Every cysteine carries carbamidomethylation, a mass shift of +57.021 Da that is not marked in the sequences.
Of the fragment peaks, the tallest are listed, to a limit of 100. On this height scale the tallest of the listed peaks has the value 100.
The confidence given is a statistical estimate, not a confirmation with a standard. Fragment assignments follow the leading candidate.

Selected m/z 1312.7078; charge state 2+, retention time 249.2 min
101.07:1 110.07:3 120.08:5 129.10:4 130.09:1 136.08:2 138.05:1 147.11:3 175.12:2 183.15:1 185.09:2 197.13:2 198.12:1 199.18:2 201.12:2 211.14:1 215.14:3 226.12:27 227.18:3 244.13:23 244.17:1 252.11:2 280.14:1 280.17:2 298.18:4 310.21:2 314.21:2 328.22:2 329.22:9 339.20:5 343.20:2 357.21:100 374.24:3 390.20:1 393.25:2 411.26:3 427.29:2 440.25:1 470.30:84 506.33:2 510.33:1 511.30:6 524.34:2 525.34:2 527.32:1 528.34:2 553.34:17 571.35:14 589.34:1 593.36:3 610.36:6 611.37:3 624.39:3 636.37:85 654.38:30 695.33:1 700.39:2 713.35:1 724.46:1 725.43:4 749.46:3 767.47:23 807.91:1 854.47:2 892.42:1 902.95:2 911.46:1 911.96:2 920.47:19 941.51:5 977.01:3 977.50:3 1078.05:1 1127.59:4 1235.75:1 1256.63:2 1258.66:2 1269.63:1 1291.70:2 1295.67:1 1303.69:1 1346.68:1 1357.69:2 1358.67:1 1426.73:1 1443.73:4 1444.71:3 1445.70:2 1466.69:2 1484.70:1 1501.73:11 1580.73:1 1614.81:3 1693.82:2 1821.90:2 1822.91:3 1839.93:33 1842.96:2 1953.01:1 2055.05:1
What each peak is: 147.11 is y1+ +K, 374.24 is y3+ +NL, 511.30 is y4+ +H, 624.39 is y5+ +L, 725.43 is y6+ +T, 854.47 is y7+ +E, 941.51 is y8+ +S, 1127.59 is y9+ +W, 1256.63 is y10+ +E, 1444.71 is y12+ +ST, 1501.73 is y13+ +G, 1614.81 is y14+ +I, 807.91 is y14++, 1839.93 is y16+ +PQ, 920.47 is y16++, 1953.01 is y17+ +I, 977.01 is y17++, 244.13 is b2+ +[Carbamyl]-SL, 357.21 is b3+ +L, 470.30 is b4+ +L, 571.35 is b5+ +T, 129.10 is y1-H2O+, 130.09 is y1-NH3+, 1484.70 is y13-NH3+, 1822.91 is y16-NH3+, 911.46 is y16-H2O++, 911.96 is y16-NH3++, 226.12 is b2-H2O+, 339.20 is b3-H2O+, 553.34 is b5-H2O+, 654.38 is b6-H2O+, 767.47 is b7-H2O+, 329.22 is a3+, 1303.69 is prec-H2O++, 183.15 is internal IP-CO, 197.13 is internal LT-H2O, 199.18 is internal LL-CO, 211.14 is internal IP, 215.14 is internal LT, 227.18 is internal LL, 252.11 is internal HN, 310.21 is internal LLT-H2O, 328.22 is internal LLT, 440.25 is internal TIPQ, 101.07 is imm Q, 110.07 is imm H
Peptide: [Carbamyl]-SLLLTTIPQIGSTEWSETLHNLK - 99%
Calculated mass: 2623.3857 Da; Mass error: +5.8 ppm; Backbone bonds with an ion: 18 of 22; Protein: S-methyl-5'-thioadenosine phosphorylase (MTAP, Q13126); Species: Homo sapiens

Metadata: The sample originates from Homo sapiens. Experimental condition: material: cell line; strain: SNU119. The peptides result from digestion with trypsin. These are HCD spectra.